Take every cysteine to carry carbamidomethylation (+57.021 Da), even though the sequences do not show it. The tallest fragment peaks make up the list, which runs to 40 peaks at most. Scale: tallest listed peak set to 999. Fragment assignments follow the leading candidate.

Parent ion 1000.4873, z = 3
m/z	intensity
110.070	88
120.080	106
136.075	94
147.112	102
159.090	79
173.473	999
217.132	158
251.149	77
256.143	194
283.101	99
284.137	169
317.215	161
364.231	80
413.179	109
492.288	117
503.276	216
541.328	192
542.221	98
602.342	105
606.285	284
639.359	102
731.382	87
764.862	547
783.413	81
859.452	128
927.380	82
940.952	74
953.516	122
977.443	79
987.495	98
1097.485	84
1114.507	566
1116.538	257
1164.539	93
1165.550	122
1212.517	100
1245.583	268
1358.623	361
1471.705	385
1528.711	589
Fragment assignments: {"147.11": "y1 +K", "317.22": "y3 +GL", "503.28": "y5 +AD", "602.34": "y6 +V", "731.38": "y7 +E", "859.45": "y8 +Q", "987.50": "y9 +Q", "1116.54": "y10 +E", "1245.58": "y11 +E", "1528.71": "y13 +PW", "764.86": "y13^2+", "251.15": "b2 +HI", "364.23": "b3 +I", "492.29": "b4 +Q", "639.36": "b5 +F", "783.41": "b7 +GS", "1114.51": "b10 +TDD", "606.29": "b11^2+ +P", "1358.62": "b12 +F", "1471.71": "b13 +L", "1097.49": "b10-NH3", "256.14": "internal PW-CO", "284.14": "internal PW", "413.18": "internal PWE", "542.22": "internal PWEE", "110.07": "imm. H", "120.08": "imm. F", "159.09": "imm. W"}
Assignment: HIIQFGSTDDPFLPWEEQQEVADGLK (confidence 0.99)
Modified residues: none; Chemical formula: C136H199N33O44; Monoisotopic mass: 2998.4349 Da; Precursor mass error: +1.7 ppm; Intensity explained: 71%; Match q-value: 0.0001; Observed mass: 2998.440 Da; Stretches of unproven order: H1-I2, G6-S7, T8-D10, P14-W15, A22-D23, G24-L25

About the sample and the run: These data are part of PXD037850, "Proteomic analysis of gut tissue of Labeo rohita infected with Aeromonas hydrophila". The sample analysed here came from Labeo rohita. Conditions of this sample: material: intestine tissue; treatment: vehicle (PBS injection); time: 48 hours post infection. The proteins were cleaved with trypsin. Instrument = Orbitrap Fusion; fragmentation = HCD.